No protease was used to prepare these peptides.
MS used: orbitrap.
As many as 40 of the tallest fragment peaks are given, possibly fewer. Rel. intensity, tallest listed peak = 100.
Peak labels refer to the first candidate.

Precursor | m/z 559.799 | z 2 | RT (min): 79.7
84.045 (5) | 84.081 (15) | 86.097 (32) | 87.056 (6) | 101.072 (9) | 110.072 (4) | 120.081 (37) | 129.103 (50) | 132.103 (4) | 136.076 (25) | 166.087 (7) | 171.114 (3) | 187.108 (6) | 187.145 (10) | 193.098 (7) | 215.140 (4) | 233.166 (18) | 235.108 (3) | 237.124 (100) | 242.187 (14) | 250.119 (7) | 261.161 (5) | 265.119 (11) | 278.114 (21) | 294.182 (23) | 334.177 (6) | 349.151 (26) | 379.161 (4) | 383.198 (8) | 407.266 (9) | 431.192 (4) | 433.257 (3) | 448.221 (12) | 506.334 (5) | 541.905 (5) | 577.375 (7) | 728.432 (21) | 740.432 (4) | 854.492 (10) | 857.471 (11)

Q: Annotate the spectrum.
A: 166.087 is y1, 294.182 is y2, 407.266 is y3, 506.334 is y4, 577.375 is y5, 740.432 is y6, 265.119 is b2, 379.161 is b3, 237.124 is a2, 171.114 is int AV, 235.108 is int YA, 242.187 is int LK, 250.119 is int YN-CO, 278.114 is int YN, 334.177 is int YAV, 349.151 is int NYA, 448.221 is int NYAV, 84.081 is imm. K-NH3, 86.097 is imm. L/I, 87.056 is imm. N, 120.081 is imm. F, 136.076 is imm. Y

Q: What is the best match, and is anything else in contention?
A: TYNYAVLKF
Match probability: 0.99

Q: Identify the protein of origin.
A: Neuronal membrane glycoprotein M6-b (GPM6B, Q13491), residues 247 to 255.